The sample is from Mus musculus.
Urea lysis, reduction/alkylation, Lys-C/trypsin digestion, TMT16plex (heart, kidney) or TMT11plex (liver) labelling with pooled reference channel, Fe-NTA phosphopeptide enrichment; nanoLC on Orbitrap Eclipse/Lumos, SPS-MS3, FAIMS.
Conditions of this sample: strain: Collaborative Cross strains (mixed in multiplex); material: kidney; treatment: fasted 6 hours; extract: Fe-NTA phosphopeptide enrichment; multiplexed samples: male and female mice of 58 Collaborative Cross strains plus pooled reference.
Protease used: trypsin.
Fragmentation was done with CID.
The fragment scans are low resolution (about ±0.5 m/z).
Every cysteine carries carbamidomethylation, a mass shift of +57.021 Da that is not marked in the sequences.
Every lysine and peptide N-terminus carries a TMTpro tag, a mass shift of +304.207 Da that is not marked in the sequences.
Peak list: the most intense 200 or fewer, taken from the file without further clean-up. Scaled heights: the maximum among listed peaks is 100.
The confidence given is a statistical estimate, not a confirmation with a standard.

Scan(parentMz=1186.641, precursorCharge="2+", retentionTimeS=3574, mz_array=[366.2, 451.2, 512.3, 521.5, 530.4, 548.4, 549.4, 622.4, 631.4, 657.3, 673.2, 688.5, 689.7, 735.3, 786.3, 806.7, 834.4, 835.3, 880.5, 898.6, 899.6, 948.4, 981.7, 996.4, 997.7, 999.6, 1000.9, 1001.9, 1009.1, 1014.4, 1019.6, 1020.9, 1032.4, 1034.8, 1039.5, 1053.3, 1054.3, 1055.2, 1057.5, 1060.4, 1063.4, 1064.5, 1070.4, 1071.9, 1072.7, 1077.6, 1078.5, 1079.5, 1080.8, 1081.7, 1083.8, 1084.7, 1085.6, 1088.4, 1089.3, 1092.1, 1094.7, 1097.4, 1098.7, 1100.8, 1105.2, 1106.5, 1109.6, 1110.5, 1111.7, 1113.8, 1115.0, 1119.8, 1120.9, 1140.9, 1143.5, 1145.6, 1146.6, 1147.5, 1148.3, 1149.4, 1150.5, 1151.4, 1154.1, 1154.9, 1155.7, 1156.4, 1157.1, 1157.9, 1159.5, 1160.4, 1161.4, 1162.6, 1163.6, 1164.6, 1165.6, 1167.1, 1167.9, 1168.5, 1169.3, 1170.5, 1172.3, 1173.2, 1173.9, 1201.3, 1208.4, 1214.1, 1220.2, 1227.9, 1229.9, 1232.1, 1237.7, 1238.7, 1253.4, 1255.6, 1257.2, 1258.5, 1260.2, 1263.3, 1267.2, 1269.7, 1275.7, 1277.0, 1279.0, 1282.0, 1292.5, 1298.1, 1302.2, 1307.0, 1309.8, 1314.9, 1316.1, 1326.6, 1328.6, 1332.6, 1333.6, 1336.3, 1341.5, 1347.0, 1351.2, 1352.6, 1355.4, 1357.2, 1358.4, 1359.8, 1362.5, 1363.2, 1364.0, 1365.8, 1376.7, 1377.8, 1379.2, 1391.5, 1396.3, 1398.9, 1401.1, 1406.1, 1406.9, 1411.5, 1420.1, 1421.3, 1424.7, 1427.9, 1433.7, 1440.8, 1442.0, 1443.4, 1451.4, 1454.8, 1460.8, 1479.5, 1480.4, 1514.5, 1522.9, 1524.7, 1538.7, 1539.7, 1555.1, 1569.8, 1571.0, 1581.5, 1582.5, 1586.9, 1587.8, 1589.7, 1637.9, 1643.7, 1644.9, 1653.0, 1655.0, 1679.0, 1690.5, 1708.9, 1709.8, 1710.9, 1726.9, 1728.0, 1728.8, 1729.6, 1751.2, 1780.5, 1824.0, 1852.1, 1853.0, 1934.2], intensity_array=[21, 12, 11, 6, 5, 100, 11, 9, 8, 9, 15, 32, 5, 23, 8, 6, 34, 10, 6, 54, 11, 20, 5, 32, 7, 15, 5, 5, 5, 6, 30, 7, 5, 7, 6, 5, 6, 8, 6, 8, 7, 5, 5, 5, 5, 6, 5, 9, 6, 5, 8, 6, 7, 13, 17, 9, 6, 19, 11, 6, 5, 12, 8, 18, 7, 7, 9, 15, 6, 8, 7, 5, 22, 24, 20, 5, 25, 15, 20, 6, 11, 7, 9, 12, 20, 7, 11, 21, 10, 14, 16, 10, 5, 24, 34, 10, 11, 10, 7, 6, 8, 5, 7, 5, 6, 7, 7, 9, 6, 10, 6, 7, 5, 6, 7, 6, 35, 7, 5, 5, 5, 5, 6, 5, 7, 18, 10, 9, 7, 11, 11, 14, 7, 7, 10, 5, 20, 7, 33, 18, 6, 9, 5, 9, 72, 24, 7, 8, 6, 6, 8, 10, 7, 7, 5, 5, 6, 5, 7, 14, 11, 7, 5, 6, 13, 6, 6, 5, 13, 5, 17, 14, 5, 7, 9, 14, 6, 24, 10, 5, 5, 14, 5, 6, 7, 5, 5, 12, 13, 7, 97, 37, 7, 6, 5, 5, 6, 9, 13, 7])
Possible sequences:
1. SETLVNAQQTPLGT(ph)PK: 99%
Modified residues: phosphorylation on T14; Calculated mass: 2371.2645 Da; Intensity explained: 38%; Bonds covered: 13 of 15; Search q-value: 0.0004; Source protein: Paralemmin-1 (Palm, Q9Z0P4); Location: 132-147; Protein's organism: Mus musculus; Neutral mass: 2371.267 Da; Order not shown by the fragments: S1-E2, P11-L12
Ions assigned: 451.2 = y1, 548.4 = y2, 786.3 = y4, 996.4 = y6, 1097.4 = y7, 1424.7 = y10, 1538.7 = y11, 1637.9 = y12, 1852.1 = y14, 622.4 = b3, 735.3 = b4, 834.4 = b5, 948.4 = b6, 1019.6 = b7, 1147.5 = b8, 1275.7 = b9, 1376.7 = b10, 1586.9 = b12, 1643.7 = b13, 530.4 = y2-H2O, 631.4 = y3-H3PO4, 688.5 = y4-H3PO4, 898.6 = y6-H3PO4, 999.6 = y7-H3PO4, 1079.5 = y7-H2O, 1255.6 = y9-H3PO4, 1326.6 = y10-H3PO4, 1440.8 = y11-H3PO4, 1653.0 = y13-H3PO4, 1569.8 = b12-NH3, 1726.9 = b14-H3PO4, 1824.0 = b15-H3PO4, 549.4 = y2 isotope, 835.3 = b5 isotope, 1148.3 = b8 isotope, 1377.8 = b10 isotope, 1442.0 = y11-H3PO4 isotope, 1587.8 = b12 isotope, 1728.0 = b14-H3PO4 isotope